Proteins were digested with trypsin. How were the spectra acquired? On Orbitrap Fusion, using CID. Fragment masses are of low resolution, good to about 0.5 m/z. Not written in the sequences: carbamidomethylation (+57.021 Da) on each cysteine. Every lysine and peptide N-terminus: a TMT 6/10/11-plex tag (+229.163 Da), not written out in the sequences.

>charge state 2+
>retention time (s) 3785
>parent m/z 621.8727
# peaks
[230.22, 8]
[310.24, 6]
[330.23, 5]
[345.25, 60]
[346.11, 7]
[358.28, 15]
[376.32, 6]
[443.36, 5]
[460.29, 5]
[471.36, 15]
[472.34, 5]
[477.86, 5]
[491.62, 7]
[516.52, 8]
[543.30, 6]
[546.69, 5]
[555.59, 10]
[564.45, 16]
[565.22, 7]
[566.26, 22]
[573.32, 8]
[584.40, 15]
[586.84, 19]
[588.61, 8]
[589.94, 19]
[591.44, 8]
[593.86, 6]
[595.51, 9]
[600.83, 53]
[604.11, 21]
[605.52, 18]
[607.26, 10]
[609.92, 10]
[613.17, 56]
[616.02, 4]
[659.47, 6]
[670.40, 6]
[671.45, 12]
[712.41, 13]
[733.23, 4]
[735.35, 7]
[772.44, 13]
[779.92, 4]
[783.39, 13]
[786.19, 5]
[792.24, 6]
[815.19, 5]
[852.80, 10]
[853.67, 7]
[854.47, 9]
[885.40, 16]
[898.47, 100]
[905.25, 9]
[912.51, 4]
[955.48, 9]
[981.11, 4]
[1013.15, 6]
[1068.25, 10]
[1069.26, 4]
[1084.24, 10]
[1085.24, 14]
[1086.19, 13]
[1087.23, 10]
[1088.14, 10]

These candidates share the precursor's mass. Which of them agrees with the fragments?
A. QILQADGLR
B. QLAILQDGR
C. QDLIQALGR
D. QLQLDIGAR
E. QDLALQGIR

A: QILQADGLR.

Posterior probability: 99%
Fragment matches:
345.25 y(3)+
358.28 b(1)+
460.29 y(4)+
471.36 b(2)+
472.34 b(2)+ isotope
566.26 b(3)-H2O+
584.40 b(3)+
613.17 p-H2O++
659.47 y(6)+
712.41 b(4)+
772.44 y(7)+
783.39 b(5)+
885.40 y(8)+
898.47 b(6)+
955.48 b(7)+